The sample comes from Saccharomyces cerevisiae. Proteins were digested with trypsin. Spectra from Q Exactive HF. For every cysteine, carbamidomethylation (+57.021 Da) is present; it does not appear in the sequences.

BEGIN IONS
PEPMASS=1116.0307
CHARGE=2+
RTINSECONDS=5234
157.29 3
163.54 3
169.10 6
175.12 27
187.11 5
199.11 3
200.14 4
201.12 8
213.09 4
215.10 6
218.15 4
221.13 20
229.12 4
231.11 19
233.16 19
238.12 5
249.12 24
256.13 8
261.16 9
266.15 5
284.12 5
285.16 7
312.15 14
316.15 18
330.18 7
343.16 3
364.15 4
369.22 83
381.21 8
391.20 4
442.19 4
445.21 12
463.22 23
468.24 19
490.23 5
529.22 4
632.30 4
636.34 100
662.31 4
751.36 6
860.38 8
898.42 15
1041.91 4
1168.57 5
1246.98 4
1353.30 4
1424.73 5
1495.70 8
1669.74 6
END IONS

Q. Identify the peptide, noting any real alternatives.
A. FTVDVSSPTENGVFDPASYAK 99%

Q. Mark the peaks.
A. 218.15 is y2 | 381.21 is y3 | 468.24 is y4 | 636.34 is y6 | 751.36 is y7 | 898.42 is y8 | 1168.57 is y11 | 1495.70 is y14 | 249.12 is b2 | 463.22 is b4 | 200.14 is y2-H2O | 201.12 is y2-NH3 | 231.11 is b2-H2O | 330.18 is b3-H2O | 445.21 is b4-H2O | 221.13 is a2 | 169.10 is int. PA | 187.11 is int. VS | 199.11 is int. PT | 213.09 is int. DP | 215.10 is int. VD | 238.12 is int. PAS-H2O | 256.13 is int. PAS | 284.12 is int. DPA | 316.15 is int. TVD | 442.19 is int. PTEN | 490.23 is int. PASYA